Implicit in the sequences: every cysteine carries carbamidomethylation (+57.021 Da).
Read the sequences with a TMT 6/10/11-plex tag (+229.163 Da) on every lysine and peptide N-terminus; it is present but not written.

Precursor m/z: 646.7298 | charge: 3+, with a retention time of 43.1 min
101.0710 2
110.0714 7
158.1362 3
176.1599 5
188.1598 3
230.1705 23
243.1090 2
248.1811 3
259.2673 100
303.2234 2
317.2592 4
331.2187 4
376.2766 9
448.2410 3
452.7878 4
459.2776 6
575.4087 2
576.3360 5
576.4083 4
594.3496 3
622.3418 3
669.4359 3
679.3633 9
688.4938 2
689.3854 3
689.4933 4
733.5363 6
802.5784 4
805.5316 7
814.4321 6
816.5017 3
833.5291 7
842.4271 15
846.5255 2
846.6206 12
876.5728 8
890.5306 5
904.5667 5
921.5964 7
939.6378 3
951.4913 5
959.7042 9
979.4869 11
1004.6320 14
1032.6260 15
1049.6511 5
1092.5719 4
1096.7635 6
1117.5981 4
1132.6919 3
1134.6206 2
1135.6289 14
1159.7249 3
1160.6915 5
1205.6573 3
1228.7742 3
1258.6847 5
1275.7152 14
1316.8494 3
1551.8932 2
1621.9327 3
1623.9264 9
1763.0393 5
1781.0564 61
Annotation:
376.2766,y1+ +K
733.5363,y2+ +K
846.6206,y3+ +I
959.7042,y4+ +I
1096.7635,y5+ +H
1316.8494,y7+ +GY
331.2187,b1+ +T
459.2776,b2+ +Q
622.3418,b3+ +Y
679.3633,b4+ +G
842.4271,b5+ +Y
979.4869,b6+ +H
1092.5719,b7+ +I
1205.6573,b8+ +I
303.2234,a1+
594.3496,a3+
814.4321,a5+
951.4913,a6+
101.0710,imm Q
110.0714,imm H
230.1705,tag ion
Assignment: TQYGYHIIKK (confident)
Formula: C83[13C]12H151N18[15N]3O21; Share of listed intensity explained: 29%; Protein: Foldase protein PrsA (prsA, P24327); Residues: 213-222; Taxon: Bacillus subtilis; Neutral mass: 1937.168 Da; Order not fixed by the main ion series: none

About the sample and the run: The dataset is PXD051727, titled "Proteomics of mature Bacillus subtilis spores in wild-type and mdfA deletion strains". Derived from Bacillus subtilis PY79. Recorded for this sample: strain: PY79; material: mature spores; extract: high pH reversed-phase peptide fraction; fraction: 7. The digest was prepared with trypsin. The instrument in this experiment was Orbitrap Fusion.